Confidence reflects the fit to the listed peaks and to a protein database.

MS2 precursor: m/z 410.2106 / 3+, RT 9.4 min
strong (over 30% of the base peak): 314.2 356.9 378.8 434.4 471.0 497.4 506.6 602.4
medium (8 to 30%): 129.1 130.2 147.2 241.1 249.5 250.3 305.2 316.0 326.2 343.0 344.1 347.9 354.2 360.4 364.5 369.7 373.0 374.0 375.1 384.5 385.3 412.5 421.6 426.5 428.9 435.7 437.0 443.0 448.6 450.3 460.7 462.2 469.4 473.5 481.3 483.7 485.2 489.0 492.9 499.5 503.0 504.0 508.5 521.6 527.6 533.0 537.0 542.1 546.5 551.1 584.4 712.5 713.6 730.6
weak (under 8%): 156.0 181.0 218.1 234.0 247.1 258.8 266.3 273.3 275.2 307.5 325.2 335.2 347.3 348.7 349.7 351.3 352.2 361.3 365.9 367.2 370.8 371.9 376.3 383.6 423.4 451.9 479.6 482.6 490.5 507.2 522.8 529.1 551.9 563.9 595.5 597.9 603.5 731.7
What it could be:
- HSHHQELAAAK (high)
Elemental formula: C52H81N19O16
Theoretical neutral mass: 1227.6109 Da
Backbone bonds with an ion: 9 of 10
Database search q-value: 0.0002
Measured neutral mass: 1227.610 Da
Matched peaks: y(1)-H2O = 129.1 | y(1) = 147.2 | y(2) = 218.1 | b(4)++ = 250.3 | b(5)++ = 314.2 | b(3)-H2O = 344.1 | y(7)++ = 365.9 | b(6)++ = 378.8 | y(8)++ = 434.4 | b(8)++ = 471.0 | b(9)-H2O++ = 497.4 | y(9)++ = 503.0 | b(9)++ = 506.6 | y(10)++ = 546.5 | y(6) = 602.4 | y(6) iso1 = 603.5

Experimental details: Proteolytic enzyme: trypsin. The fragment scans are low resolution (about ±0.5 m/z).